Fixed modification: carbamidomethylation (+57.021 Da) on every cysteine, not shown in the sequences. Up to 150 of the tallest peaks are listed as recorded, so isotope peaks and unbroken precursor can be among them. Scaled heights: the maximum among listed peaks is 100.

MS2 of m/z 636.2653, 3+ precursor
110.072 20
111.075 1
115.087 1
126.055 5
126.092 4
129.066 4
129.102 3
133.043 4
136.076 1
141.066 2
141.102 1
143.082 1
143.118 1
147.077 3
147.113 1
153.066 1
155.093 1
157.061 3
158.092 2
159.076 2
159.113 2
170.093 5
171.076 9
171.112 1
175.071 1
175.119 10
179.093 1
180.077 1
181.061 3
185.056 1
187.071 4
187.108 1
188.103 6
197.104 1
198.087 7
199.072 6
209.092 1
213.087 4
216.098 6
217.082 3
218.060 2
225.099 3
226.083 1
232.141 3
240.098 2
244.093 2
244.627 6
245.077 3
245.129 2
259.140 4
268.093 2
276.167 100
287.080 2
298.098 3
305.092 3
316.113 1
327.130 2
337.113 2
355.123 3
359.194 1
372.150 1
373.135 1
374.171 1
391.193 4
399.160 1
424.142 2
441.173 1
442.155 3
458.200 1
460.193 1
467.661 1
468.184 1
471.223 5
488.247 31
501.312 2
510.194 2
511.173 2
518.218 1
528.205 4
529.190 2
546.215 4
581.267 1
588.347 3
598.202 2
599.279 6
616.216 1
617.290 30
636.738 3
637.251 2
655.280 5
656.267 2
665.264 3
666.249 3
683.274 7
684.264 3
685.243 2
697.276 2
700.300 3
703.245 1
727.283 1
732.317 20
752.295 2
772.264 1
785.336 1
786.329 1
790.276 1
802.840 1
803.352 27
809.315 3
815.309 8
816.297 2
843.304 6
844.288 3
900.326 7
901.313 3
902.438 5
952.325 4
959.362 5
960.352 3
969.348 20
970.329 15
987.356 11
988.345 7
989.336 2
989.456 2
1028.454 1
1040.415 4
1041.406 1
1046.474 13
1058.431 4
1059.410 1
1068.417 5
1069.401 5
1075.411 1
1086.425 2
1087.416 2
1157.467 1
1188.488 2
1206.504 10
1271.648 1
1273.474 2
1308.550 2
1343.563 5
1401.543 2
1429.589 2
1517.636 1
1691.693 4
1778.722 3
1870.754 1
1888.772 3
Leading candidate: QSSSSSHCGSVADEPDTR - secure, 99%
Mods: only the fixed ones
Molecular formula: C72H115N25O34S
Calculated monoisotopic mass: 1905.7759 Da
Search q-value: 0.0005
Measured neutral mass: 1905.774 Da
Order taken from the database: S10-V11
Annotated peaks: Imm-H 110.072, Imm-H M+1 111.075, Imm-C(cam) 133.043, int. VA-CO 143.118, int. SS-CO 147.077, int. SS-H2O 157.061, y1-NH3 158.092, int. AD-CO 159.076, int. SV-CO 159.113, int. VA 171.112, int. SS 175.071, y1 175.119, int. AD 187.071, int. SV 187.108, a2 188.103, int. SH-CO 197.104, b2-H2O 198.087, b2-NH3 199.072, int. PD 213.087, b2 216.098, int. DT 217.082, int. CG 218.060, int. SH 225.099, y4 2+ 244.627, int. DE 245.077, y4 2+ M+1 245.129, y2-NH3 259.140, y2 276.167, int. CGS-H2O 287.080, int. HC 298.098, int. CGS 305.092, int. ADE 316.113, b4-H2O 372.150, b4-NH3 373.135, y3-NH3 374.171, y3 391.193, int. SSSH 399.160, y4-NH3 471.223, y4 488.247, b6-H2O 546.215, y5-H2O 599.279, y5 617.290, b7-H2O 683.274, b7-NH3 684.264, y6 732.317, y7-H2O 785.336, y7-NH3 786.329, y15 2+ 802.840, y7 803.352, b8-H2O 843.304, b8-NH3 844.288, b9-H2O 900.326, b9-NH3 901.313, b10-H2O 987.356, b10-NH3 988.345, y9 989.456, y10 1046.474, b11-H2O 1086.425, b12-H2O 1157.467, y11-H2O 1188.488, y11 1206.504, b13-NH3 1273.474, y12 1343.563, b14-H2O 1401.543, y14 1517.636, y16 1691.693, y17 1778.722

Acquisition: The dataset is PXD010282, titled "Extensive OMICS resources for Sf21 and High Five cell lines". Organisms in this study: Spodoptera frugiperda and Trichoplusia ni. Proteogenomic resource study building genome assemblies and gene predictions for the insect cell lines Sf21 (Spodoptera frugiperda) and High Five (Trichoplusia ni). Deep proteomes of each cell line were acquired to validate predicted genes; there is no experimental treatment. Experimental condition: strain: Sf21; material: cells; extract: tryptic peptides, high pH reversed-phase prefractionated; method: MaxQuant Andromeda peak list, HCD FTMS. The peptides come from proteins digested with trypsin. Fragment m/z values are singly charged equivalents where a charge could be assigned, and as recorded otherwise.